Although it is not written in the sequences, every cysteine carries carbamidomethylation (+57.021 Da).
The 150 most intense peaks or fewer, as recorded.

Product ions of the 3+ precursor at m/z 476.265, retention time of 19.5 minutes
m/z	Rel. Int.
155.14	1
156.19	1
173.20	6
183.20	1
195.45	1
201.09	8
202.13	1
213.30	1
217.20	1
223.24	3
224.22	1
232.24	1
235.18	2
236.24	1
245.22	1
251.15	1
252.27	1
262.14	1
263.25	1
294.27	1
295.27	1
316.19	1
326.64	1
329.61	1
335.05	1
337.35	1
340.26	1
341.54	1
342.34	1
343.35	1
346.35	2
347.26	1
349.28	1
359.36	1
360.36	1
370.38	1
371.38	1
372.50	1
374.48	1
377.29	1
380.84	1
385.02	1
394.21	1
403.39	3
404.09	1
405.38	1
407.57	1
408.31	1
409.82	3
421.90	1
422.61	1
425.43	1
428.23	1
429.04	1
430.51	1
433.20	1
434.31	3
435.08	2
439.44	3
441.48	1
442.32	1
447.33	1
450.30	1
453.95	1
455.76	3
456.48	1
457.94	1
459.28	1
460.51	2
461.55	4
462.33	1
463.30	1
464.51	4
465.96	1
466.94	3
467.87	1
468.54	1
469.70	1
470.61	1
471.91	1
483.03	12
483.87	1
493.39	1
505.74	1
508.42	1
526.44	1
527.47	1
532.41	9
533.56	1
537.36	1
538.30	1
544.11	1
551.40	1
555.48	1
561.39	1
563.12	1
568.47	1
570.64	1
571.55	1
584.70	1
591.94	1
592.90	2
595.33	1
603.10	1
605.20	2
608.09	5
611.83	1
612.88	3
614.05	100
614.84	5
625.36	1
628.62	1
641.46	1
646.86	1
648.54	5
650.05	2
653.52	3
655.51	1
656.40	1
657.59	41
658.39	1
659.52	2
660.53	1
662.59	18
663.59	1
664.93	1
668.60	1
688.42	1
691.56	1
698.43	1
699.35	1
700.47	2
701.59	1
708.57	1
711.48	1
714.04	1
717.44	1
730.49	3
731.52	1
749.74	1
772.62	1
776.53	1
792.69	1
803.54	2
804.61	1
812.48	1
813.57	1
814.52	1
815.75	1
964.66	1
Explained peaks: [(730.49, "y8"), (434.31, "y9²⁺ +H"), (483.03, "y10²⁺ +P"), (532.41, "y11²⁺ +V"), (614.05, "y12²⁺ +Y"), (409.82, "y12³⁺"), (657.59, "y13²⁺ +S"), (201.09, "b2 +LS"), (648.54, "y13-H2O²⁺"), (173.20, "a2"), (731.52, "y8 13C")]
Peptide matches:
1. LSYVPHAGAATIAR - high
PTMs: none
Calculated monoisotopic mass: 1425.7728 Da
Matched intensity: 58%
Source protein: Uncharacterized protein (Tb11.47.0024, Q387C7)
Location: 639-652
Species: Trypanosoma brucei
Measured neutral mass: 1425.773 Da
Stretches of unproven order: A7-R14

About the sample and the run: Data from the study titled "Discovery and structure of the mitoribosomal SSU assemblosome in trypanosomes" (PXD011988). In terms of species, the sample is from Trypanosoma brucei brucei TREU927. Sample conditions: strain: TREU927; material: affinity-purified mitoribosomal small subunit assembly intermediate. The peptides result from digestion with trypsin. Spectra were acquired on LTQ Orbitrap Elite. The fragment scans are low resolution (about ±0.5 m/z).